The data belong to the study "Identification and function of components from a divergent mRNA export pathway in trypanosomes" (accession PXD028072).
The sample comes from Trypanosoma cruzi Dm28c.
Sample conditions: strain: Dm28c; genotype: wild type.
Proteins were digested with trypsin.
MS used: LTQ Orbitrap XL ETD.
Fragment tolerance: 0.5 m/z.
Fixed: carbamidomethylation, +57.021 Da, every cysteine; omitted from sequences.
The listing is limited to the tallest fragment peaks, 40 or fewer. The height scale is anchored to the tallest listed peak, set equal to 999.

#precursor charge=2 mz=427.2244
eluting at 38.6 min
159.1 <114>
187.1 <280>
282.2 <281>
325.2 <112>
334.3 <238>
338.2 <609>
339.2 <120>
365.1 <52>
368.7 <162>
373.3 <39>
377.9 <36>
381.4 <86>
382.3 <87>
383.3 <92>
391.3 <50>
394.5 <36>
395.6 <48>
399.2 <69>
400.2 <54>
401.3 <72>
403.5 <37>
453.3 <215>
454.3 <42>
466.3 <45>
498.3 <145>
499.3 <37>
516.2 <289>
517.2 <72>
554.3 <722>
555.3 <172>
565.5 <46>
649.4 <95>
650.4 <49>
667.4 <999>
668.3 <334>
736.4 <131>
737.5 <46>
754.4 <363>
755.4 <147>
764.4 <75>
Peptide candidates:
#1 VSLTDYR [99%]
Modified residues: none; Chemical formula: C37H60N10O13; Monoisotopic mass: 852.4341 Da; Precursor error: +0.1 ppm; Explained intensity: 87%; Bond coverage: 5 of 6; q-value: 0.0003; Protein: 40S ribosomal protein S6 (TCDM_07959, V5B8X2); Taxon: Trypanosoma cruzi; Stretches of unproven order: Y6-R7
Interpreted peaks: y5 at 667.4; y4 at 554.3; y2 at 338.2; y6 at 754.4; y5 isotope at 668.3; b5 at 516.2; b3-H2O at 282.2; b2 at 187.1; y5^2+ at 334.3; y3 at 453.3; y4 isotope at 555.3; y6-H2O^2+ at 368.7; y6 isotope at 755.4; b5-H2O at 498.3; y6-H2O at 736.4; a2 at 159.1; y5-H2O^2+ at 325.2; y5-H2O at 649.4; b4-H2O at 383.3; b5 isotope at 517.2; b4 at 401.3; y6-H2O isotope at 737.5; y3 isotope at 454.3; a4 at 373.3; y6^2+ at 377.9